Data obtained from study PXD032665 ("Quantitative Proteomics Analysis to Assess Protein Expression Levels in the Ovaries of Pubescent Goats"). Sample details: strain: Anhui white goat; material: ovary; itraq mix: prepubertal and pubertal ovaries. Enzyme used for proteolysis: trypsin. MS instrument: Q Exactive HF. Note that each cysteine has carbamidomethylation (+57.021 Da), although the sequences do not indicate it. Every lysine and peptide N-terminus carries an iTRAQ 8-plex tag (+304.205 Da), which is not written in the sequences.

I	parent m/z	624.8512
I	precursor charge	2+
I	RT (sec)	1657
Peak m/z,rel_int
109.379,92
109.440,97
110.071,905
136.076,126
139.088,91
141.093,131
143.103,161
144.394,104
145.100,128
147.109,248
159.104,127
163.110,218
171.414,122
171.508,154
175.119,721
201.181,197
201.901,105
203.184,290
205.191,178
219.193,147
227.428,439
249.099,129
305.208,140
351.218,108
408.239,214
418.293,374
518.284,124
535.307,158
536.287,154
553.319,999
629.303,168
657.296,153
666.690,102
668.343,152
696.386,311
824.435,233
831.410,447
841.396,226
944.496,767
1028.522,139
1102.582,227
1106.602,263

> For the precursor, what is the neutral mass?
Multiplying (m/z − 1.00728) by 2 gives a neutral mass of 1247.688 Da.

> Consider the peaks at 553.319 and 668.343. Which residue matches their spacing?
The observed gap, 115.024, agrees with the residue mass of aspartate (D), 115.027.

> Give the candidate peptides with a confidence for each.
  LYDQHIR: 0.95

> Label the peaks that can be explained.
110.071 = immonium H, 136.076 = immonium Y, 175.119 = y1, 408.239 = y3-NH3, 418.293 = b1, 535.307 = y4-H2O, 536.287 = y4-NH3, 553.319 = y4, 668.343 = y5, 696.386 = b3, 831.410 = y6